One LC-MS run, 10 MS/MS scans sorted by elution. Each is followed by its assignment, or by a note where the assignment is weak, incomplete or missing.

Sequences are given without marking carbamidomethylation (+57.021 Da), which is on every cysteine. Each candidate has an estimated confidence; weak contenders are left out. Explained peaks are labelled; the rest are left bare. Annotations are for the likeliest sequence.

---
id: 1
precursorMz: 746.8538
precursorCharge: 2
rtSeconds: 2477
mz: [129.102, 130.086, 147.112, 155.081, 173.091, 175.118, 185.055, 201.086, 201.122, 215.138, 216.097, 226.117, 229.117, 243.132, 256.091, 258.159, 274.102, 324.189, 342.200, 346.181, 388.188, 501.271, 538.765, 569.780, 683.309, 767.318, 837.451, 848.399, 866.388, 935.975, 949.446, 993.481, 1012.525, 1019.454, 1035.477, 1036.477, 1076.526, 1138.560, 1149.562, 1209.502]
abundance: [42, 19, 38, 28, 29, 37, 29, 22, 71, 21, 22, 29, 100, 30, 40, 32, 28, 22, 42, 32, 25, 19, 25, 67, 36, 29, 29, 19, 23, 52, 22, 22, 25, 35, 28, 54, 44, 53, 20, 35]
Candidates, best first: unidentified

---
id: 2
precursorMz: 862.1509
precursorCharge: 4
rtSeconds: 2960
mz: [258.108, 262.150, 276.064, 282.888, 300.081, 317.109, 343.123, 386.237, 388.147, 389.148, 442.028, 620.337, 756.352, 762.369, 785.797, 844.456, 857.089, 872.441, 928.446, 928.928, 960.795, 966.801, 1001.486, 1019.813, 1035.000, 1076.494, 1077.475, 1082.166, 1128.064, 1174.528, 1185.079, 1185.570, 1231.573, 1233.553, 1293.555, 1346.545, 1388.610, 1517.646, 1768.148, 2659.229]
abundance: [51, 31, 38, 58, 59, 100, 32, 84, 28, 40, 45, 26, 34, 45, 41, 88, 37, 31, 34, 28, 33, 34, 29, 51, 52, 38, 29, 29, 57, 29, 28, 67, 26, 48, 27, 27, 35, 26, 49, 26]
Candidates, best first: unassigned

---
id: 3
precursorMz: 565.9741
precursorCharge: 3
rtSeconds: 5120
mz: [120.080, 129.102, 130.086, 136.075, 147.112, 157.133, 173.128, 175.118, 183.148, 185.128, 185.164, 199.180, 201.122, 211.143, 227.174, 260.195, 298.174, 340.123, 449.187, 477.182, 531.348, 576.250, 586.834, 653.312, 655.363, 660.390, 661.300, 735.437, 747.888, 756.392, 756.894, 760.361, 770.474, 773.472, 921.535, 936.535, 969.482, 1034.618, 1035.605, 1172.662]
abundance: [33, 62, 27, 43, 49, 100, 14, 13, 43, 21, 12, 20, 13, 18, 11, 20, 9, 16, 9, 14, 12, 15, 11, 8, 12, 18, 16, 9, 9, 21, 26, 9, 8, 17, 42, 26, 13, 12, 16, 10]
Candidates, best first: unknown

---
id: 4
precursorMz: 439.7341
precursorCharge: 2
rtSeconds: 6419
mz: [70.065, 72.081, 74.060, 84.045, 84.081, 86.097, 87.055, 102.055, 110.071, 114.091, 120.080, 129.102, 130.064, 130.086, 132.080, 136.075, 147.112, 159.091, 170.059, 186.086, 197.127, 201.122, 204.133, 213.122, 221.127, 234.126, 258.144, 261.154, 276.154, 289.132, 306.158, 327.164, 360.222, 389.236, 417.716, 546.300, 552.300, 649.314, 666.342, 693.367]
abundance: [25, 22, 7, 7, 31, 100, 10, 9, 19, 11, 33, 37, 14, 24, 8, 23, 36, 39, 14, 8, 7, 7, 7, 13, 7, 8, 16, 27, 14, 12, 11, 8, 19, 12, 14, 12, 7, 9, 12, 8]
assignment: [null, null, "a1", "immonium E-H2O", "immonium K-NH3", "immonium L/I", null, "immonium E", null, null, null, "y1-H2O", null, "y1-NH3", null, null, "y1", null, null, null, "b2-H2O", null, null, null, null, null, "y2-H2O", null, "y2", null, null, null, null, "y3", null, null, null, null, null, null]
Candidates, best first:
1. TIQM[Oxidation]LEK - 0.20
2. TLQM[Oxidation]LEK - 0.20
3. another sequence or form - 0.60
Leucine and isoleucine cannot be told apart here.

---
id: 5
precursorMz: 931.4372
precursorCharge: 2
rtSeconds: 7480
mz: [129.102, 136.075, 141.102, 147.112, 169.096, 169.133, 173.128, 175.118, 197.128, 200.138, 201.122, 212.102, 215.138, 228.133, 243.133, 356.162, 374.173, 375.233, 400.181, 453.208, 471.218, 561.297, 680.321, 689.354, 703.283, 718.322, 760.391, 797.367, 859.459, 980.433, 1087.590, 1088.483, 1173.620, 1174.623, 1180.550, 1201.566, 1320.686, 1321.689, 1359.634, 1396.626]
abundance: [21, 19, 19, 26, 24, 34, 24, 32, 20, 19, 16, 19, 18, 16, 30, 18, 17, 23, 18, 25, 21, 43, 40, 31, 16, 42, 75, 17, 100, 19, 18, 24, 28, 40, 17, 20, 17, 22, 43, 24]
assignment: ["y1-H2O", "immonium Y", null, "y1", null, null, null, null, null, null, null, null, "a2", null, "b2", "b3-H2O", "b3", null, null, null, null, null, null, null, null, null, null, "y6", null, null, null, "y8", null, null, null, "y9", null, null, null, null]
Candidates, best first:
1. ELMMRLYQYEEQTK - 0.75
2. another sequence or form - 0.25
Further peaks fit a co-eluting peptide: AASTSAPAPASTSSGDLFSNIVAQGETVR/3 at m/z 931.46, with 175.118 y1, 375.233 y3, 561.297 y5, 689.354 y6, 760.391 y7, 859.459 y8, 1173.620 y11, 1320.686 y12

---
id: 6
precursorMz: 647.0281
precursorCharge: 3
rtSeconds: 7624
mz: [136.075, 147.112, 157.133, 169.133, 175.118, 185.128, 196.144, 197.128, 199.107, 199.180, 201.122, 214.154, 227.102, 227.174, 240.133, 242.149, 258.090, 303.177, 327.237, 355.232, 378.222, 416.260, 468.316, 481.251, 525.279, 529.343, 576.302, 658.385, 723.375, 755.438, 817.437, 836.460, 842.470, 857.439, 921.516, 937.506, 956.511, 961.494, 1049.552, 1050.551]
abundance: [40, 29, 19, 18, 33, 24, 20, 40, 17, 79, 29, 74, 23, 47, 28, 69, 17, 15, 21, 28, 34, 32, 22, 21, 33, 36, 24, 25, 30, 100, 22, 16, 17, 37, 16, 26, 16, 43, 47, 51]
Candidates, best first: no reliable match

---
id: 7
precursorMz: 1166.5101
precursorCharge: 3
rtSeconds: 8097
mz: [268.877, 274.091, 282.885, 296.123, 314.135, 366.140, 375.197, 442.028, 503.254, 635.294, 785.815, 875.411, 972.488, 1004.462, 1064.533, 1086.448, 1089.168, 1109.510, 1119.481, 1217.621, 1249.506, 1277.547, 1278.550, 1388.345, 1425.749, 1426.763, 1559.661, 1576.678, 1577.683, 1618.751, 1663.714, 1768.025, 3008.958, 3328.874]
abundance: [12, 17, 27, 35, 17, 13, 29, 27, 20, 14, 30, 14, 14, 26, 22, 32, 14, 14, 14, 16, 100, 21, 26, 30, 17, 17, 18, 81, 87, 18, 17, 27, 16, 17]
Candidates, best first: no peptide assigned

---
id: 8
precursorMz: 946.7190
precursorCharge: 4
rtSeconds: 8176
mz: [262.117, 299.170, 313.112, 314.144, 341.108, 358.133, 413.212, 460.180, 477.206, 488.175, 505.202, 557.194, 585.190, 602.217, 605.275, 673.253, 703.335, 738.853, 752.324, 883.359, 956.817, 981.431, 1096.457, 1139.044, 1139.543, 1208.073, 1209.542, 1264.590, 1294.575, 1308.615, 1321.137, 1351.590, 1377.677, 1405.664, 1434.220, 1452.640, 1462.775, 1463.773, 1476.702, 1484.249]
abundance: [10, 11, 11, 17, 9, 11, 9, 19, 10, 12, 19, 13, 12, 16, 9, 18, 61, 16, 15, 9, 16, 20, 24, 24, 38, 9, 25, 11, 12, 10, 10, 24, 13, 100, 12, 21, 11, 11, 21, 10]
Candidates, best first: no confident match

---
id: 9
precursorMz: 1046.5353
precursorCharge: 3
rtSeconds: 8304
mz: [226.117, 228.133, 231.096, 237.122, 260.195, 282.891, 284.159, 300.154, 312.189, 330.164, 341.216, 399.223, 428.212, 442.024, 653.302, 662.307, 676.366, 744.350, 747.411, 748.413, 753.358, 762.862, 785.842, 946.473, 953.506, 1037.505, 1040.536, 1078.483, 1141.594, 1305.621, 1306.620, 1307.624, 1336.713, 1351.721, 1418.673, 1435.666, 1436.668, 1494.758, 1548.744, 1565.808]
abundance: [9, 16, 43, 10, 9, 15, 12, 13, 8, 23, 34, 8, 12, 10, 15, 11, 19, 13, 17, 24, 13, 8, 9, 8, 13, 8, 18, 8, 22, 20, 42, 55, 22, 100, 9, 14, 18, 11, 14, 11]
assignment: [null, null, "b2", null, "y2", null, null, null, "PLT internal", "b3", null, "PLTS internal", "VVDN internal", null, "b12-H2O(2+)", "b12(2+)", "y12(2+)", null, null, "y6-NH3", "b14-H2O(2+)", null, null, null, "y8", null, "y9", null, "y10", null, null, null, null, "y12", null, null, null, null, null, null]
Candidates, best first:
1. TEVVDNKDGTYTVTYVPLTSGMYTLQLK at M+1 - 0.90
Residues the ladder does not order: T1-E2, V4-T12, V13-V16, P17-L18, G21-Q26, L27-K28

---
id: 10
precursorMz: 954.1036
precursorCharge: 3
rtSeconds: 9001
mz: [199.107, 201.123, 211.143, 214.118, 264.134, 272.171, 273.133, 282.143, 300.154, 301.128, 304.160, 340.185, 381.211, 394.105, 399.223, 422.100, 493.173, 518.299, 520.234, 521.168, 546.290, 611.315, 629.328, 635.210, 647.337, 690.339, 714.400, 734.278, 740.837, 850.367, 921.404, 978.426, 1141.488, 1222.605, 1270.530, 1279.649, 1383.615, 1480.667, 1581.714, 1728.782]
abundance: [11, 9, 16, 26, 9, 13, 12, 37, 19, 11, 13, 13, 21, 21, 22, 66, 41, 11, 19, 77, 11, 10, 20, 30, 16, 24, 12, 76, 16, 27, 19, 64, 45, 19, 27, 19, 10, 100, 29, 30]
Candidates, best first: no confident match

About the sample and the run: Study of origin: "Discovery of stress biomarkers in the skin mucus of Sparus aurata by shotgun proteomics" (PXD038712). Species sampled: Sparus aurata. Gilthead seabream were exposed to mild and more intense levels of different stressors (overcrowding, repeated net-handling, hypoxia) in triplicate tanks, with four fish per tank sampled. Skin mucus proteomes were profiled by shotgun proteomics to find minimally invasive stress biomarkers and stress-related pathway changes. Conditions of this sample: material: skin mucus; treatment: hypoxia. The peptides result from digestion with trypsin. Instrument for these spectra: Q Exactive.